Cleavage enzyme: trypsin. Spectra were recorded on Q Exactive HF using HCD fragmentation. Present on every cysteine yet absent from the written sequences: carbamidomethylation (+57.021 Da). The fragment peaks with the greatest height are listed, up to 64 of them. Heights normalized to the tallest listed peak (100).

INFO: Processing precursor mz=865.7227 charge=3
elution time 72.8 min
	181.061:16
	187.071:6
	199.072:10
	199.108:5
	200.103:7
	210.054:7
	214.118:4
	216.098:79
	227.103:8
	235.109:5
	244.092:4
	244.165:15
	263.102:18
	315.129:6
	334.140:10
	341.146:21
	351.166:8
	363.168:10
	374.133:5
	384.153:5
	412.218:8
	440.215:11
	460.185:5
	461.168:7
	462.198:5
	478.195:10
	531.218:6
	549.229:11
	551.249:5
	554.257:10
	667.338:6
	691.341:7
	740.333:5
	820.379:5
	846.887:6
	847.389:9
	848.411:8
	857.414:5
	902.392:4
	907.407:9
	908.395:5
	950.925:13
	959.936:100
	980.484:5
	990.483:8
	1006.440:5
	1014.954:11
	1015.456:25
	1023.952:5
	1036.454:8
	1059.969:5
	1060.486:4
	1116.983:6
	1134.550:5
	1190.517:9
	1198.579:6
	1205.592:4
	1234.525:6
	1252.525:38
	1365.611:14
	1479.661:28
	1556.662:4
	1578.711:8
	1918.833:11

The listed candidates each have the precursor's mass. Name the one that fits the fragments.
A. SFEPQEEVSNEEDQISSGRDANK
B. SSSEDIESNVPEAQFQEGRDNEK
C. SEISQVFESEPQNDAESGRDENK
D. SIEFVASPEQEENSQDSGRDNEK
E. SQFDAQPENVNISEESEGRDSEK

E; SQFDAQPENVNISEESEGRDSEK. Totals of matched b and y ions: 1 for A, 1 for B, 1 for C, 1 for D and 19 for E.

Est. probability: 99%
Identified fragments: 959.936 -> y17^2; 216.098 -> b2; 1252.525 -> y11; 1479.661 -> y13; 1015.456 -> y18-17^2; 341.146 -> int(PEN); 263.102 -> int(FD); 1365.611 -> y12; 950.925 -> y17-18^2; 1014.954 -> y18-18^2; 1918.833 -> y17; 440.215 -> int(PENV); 549.229 -> b5; 334.140 -> int(FDA); 478.195 -> b4; 199.072 -> b2-17; 363.168 -> b3; 554.257 -> int(PENVN); 907.407 -> y8; 1190.517 -> y21^2; 847.389 -> y15^2 M+1; 1578.711 -> y14; 227.103 -> int(PE); 1036.454 -> y9; 691.341 -> y6; 461.168 -> b4-17; 200.103 -> int(AQ); 1116.983 -> b20^2; 667.338 -> int(PENVNI); 531.218 -> b5-18; 1234.525 -> y11-18; 315.129 -> int(DAQ); 846.887 -> y15^2; 187.071 -> int(DA); 460.185 -> b4-18; 1023.952 -> y18^2; 199.108 -> int(PE-28); 462.198 -> int(QFDA); 235.109 -> int(FD-28); 820.379 -> y7; 740.333 -> y13^2; 244.092 -> int(EN); 214.118 -> int(NV); 902.392 -> y16-18^2